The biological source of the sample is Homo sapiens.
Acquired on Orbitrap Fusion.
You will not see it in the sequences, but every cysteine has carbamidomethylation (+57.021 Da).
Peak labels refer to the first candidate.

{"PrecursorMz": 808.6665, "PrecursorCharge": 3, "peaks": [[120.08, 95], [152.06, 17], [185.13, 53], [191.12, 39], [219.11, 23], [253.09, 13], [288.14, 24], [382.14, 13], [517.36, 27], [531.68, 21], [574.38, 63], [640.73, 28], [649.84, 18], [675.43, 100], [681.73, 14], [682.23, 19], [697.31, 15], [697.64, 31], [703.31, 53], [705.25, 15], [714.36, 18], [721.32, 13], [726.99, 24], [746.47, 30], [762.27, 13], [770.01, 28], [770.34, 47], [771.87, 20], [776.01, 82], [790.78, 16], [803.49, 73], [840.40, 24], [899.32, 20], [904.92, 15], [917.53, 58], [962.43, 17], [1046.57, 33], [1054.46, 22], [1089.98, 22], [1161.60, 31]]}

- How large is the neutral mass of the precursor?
  Computed: 2422.978 Da. Method: (m/z − 1.00728) × 3.

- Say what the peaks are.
  y6 (675.43), Imm-F (120.08), precursor-98^3+ (776.01), y8 (803.49), y5 (574.38), y9 (917.53), y1 (185.13), a2 (191.12), y10 (1046.57), y11 (1161.60), y7 (746.47), b11-98^2+ (640.73), y4 (517.36), b3-98 (288.14), y15^2+ (840.40), b2 (219.11), y19-98^2+ (1054.46), y20-98^2+ (1089.98), y14^2+ (771.87), b8-98 (899.32), y12^2+ (649.84), y13^2+ (714.36), y17^2+ (962.43), b14-98^2+ (790.78), y16^2+ (904.92), b12-98^2+ (705.25), int(DEH) (382.14), int(HD) (253.09), b13-98^2+ (762.27)

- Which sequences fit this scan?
  1. FAS(+79.97)DDEHDEHDENGATGPVK(+8.01)R(+10.01): 0.99

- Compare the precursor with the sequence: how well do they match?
  Since the calculated m/z is 808.6667, the error works out to -0.2 ppm.